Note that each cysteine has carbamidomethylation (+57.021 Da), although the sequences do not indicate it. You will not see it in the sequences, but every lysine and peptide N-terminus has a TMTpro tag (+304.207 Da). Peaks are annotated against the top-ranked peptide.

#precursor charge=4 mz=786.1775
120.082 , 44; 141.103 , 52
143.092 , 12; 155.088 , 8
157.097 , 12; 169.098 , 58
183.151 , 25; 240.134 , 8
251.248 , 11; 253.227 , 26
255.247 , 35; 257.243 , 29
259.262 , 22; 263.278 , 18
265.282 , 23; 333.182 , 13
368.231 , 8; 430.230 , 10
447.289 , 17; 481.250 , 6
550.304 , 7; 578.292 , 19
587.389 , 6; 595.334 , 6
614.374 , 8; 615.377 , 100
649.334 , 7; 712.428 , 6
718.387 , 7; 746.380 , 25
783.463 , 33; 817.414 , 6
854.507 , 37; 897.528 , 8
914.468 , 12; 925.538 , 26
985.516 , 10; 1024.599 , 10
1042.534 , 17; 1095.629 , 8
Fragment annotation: {"615.377": "b4", "120.082": "imm. F", "854.507": "b7", "783.463": "b6", "925.538": "b8", "447.289": "b2", "333.182": "y3", "430.230": "y4", "1024.599": "b9", "1095.629": "b10", "240.134": "int(APA)", "712.428": "b5"}
Call: AAPAPAAAVAPPGPSAAPAPAAGVFTDIPISN
Match confidence: 0.90
Modified residues: only the fixed ones | Matched intensity: 40% | Backbone bonds with an ion: 10 of 31 | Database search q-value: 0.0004 | Protein: Acetyltransferase component of pyruvate dehydrogenase complex (Dlat, G3H2H5) | Location: 395-426 | Taxon: Cricetulus griseus | Neutral mass: 3140.681 Da | Order not shown by the fragments: A1-A2, P3-A4, P11-I28, I30-N32

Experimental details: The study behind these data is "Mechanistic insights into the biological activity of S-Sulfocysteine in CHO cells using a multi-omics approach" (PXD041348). Source species: Cricetulus griseus. Conditions of this sample: run type: fraction series; strain: CHO-K1 GS; material: cells; extract: tryptic peptides, high pH reversed-phase fraction; fraction: fraction 3. Cleavage enzyme: trypsin. The spectra were recorded on timsTOF Pro.